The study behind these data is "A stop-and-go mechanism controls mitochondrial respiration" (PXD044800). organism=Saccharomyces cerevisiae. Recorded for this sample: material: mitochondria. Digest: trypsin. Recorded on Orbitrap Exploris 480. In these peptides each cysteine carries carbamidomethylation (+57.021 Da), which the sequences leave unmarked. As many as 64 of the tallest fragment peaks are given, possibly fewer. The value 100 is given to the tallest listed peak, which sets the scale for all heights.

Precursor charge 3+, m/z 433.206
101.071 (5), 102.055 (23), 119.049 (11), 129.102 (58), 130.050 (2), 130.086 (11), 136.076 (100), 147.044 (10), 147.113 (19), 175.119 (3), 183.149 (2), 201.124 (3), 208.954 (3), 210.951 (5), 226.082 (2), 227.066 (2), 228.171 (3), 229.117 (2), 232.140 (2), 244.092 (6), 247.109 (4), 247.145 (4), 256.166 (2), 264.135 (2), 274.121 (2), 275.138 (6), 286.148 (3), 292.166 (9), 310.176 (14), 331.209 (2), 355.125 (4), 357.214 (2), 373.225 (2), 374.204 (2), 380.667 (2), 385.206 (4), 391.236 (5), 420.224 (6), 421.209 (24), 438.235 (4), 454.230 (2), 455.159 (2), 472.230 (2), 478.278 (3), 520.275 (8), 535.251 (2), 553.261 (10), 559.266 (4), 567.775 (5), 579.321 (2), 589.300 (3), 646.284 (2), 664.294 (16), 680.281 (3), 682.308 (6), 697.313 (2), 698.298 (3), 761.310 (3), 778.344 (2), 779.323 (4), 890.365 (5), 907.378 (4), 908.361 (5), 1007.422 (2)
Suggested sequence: YKVENE[-18.0106]DQYK (70%); alternatively YKVENED[-18.0106]QYK (20%)
The peaks do not settle the modification site.
Precursor neutral mass: 1296.596 Da
Fragment annotation, assuming the first: y1 = 147.113 | y2 = 310.176 | y3 = 438.235 | y4 = 553.261 | y5 = 664.294 | y6 = 778.344 | y7 = 907.378 | y9^2+ = 567.775 | b2 = 292.166 | b3 = 391.236 | b4 = 520.275 | y1-H2O = 129.102 | y1-NH3 = 130.086 | y3-H2O = 420.224 | y3-NH3 = 421.209 | y4-H2O = 535.251 | y5-H2O = 646.284 | y6-NH3 = 761.310 | y6-H2O^2+ = 380.667 | y9-NH3^2+ = 559.266 | b2-NH3 = 275.138 | b3-H2O = 373.225 | b3-NH3 = 374.204 | internal VE-CO = 201.124 | internal NE[-18.0106] = 226.082 | internal E[-18.0106]D = 227.066 | internal KV = 228.171 | internal VE = 229.117 | internal EN = 244.092 | internal ENE[-18.0106] = 355.125 | internal KVE = 357.214 | imm. Q = 101.071 | imm. E = 102.055 | imm. Y = 136.076